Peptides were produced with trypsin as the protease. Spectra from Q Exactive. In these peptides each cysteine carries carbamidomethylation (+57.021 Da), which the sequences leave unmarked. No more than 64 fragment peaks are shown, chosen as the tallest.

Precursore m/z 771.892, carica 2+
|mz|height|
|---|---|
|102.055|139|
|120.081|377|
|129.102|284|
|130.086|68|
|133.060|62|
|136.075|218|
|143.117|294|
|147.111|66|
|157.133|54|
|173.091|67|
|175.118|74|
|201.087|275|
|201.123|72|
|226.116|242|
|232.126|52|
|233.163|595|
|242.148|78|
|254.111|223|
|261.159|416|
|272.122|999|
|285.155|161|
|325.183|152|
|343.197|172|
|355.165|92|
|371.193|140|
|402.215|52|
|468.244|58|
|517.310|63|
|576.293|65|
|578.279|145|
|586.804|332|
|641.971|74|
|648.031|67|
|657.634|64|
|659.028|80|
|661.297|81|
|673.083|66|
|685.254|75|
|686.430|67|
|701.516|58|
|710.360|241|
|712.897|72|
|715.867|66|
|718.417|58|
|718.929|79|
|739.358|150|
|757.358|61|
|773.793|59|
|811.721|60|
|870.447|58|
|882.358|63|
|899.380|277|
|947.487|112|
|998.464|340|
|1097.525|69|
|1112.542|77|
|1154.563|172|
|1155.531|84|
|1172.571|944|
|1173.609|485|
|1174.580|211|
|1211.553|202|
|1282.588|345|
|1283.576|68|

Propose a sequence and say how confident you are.
LFAGGVVCYTNDVK
Confidence in the match: probable, 90%

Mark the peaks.
120.081 imm F | 129.102 y1-H2O | 130.086 y1-NH3 | 136.075 imm Y | 147.111 y1 | 233.163 a2 | 261.159 b2 | 285.155 int. AGGV | 343.197 y3-H2O | 576.293 y5 | 739.358 y6 | 882.358 y7-NH3 | 899.380 y7 | 998.464 y8 | 1097.525 y9 | 1154.563 y10 | 1211.553 y11 | 1282.588 y12

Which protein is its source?
Putative competence-damage inducible protein (cinA, P46323), residues 302 to 315.

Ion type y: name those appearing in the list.
y1, y5, y6, y7, y8, y9, y10, y11 and y12.